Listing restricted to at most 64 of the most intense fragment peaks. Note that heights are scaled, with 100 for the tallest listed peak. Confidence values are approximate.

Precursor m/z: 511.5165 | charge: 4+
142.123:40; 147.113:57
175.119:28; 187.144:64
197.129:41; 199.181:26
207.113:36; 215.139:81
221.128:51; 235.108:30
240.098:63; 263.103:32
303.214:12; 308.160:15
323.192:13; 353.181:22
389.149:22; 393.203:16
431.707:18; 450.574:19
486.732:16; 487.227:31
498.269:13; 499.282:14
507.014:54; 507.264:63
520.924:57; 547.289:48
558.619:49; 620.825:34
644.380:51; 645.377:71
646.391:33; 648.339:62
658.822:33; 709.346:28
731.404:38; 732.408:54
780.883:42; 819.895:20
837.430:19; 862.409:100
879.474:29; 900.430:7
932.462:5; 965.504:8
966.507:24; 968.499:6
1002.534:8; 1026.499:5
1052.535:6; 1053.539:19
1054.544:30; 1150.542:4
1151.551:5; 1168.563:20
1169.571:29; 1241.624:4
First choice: QQLLTERQNFHMEQLK
P(correct): 90%
Calculated monoisotopic mass: 2042.0367 Da
Backbone bonds with an ion: 6 of 15
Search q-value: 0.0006
Protein: SWI/SNF complex subunit SMARCC1 (Smarcc1, P97496)
Residues: 932-947
Species: Mus musculus
Precursor neutral mass: 2042.037 Da
Residues whose order the peaks leave open: Q1-L3, T5-N9, M12-L15
Labelled peaks: y1 147.113, y5 648.339, y6++ 393.203, y7 932.462, y12++ 780.883, y12+++ 520.924, y13++ 837.430, y13+++ 558.619, b2-NH3 240.098, b3-NH3 353.181, b9-H2O++ 547.289, b10-NH3 1241.624, b10-H2O++ 620.825, b13-NH3++ 819.895, prec-H2O++++ 507.014, prec-NH3++++ 507.264, internal-MEQ 389.149

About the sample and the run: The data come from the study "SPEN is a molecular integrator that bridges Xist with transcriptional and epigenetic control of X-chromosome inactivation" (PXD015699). The sample is from Mus musculus. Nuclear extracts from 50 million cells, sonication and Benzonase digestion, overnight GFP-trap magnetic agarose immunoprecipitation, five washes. Sample details: material: nuclear extract; extract: GFP-trap immunoprecipitate. Cleaved with trypsin. Fragmentation was carried out by HCD, with Q Exactive HF-X as the instrument.